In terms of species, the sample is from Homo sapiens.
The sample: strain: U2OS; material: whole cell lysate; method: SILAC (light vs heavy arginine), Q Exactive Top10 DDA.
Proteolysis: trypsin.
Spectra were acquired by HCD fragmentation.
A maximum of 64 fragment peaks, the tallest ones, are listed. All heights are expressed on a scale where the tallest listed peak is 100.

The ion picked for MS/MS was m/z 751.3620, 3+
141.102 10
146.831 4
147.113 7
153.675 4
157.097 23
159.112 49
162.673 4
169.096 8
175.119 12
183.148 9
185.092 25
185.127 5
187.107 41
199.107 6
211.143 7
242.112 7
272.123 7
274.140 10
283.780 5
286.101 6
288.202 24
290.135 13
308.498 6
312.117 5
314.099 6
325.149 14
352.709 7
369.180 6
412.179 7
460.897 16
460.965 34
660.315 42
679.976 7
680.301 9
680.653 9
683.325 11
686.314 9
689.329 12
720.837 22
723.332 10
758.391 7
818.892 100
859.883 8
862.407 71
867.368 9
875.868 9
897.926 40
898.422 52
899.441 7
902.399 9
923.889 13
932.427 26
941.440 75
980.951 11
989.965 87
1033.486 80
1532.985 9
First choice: SVSPSASPVVC(+57.02)YQSN(+0.98)RDELR (confidence 0.45); alternatively SVSPSASPVVC(+57.02)YQ(+0.98)SNRDELR (confidence 0.40)
The fragments leave the site open.
Protein match: Follistatin-related protein 1 (FSTL1, Q12841)
Residues: 103-122
Protein's organism: Homo sapiens
Precursor neutral mass: 2251.064 Da
Explained peaks, assuming the first: 157.097 is int SP-CO | 159.112 is a2 | 169.096 is b2-H2O | 175.119 is y1 | 185.092 is int SP | 187.107 is b2 | 272.123 is int SPS | 274.140 is b3 | 288.202 is y2 | 660.315 is y17+++ | 689.329 is y18+++ | 720.837 is y11++ | 818.892 is y13++ | 862.407 is y14++ | 897.926 is y15++ | 898.422 is y15++ M+1 | 932.427 is y16-H2O++ | 941.440 is y16++ | 980.951 is y17-H2O++ | 989.965 is y17++ | 1033.486 is y18++